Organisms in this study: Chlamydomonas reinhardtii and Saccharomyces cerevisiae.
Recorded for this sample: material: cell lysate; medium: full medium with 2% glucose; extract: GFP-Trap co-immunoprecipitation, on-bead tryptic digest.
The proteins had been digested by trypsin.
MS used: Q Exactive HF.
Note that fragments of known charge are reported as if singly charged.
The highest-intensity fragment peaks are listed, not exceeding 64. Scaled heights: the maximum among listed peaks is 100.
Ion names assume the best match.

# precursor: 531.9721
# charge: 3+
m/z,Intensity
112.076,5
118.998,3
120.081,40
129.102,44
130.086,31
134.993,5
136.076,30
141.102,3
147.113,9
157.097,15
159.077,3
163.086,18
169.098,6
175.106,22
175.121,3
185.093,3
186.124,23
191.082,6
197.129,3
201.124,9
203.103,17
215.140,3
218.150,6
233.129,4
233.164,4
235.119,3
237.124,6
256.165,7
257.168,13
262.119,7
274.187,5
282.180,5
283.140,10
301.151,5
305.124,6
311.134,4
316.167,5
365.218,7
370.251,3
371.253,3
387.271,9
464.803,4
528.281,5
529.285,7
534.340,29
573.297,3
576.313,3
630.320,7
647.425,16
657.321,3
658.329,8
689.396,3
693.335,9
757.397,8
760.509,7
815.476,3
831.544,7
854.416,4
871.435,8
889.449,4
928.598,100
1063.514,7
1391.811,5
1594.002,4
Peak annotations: 175.121: y1 +R; 274.187: y2 +V; 387.271: y3 +I; 534.340: y4 +F; 647.425: y5 +L; 760.509: y6 +L; 831.544: y7 +A; 928.598: y8 +P; 464.803: y8++; 1391.811: y12; 203.103: b2 +TT; 185.093: b2-H2O; 175.106: a2; 141.102: internal PA-CO; 169.098: internal PA; 186.124: internal GK; 282.180: internal PAL; 301.151: internal DGK; 120.081: Imm-F; 136.076: Imm-Y
Hits: {"TTYDGKPALLFIVR": 0.99}
Modifications: none; Molecular formula: C75H120N18O20; Monoisotopic mass: 1592.8926 Da; Precursor mass error: +1.2 ppm; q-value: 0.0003; Protein: Ribosome biogenesis protein RLP7 (RLP7, P40693); Observed mass: 1592.894 Da